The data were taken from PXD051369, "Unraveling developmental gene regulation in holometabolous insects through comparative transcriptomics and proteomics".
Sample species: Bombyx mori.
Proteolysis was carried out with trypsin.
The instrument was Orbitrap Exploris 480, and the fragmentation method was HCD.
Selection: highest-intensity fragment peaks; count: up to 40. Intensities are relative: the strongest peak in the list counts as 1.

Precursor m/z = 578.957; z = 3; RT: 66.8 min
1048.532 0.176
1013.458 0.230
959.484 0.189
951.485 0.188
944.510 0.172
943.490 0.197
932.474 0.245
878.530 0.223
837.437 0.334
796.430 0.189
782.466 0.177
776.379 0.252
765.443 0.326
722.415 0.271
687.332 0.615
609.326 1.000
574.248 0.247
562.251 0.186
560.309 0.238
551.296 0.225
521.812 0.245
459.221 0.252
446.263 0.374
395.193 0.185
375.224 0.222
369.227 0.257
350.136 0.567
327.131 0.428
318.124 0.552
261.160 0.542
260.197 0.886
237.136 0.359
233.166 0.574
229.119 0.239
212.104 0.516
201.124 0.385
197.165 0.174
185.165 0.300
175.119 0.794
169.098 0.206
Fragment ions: 260.197 y2 +LK | 375.224 y3 +D | 446.263 y4 +A | 609.326 y5 +Y | 722.415 y6 +I | 837.437 y7 +D | 951.485 y8 +N | 1048.532 y9 +P | 229.119 b2 +LD | 687.332 b6 | 1013.458 b9 +PND | 201.124 a2 | 327.131 internal DPN | 350.136 internal YAD | 459.221 internal DKNT
Assignment: LDKNTDPNDIYADLK
Match probability: 0.99
Other candidates: none
Modified residues: none
Monoisotopic mass: 1733.8472 Da
Bonds covered: 9 of 14
Protein: Trehalase (P32358)
Protein's organism: Bombyx mori
Precursor neutral mass: 1733.849 Da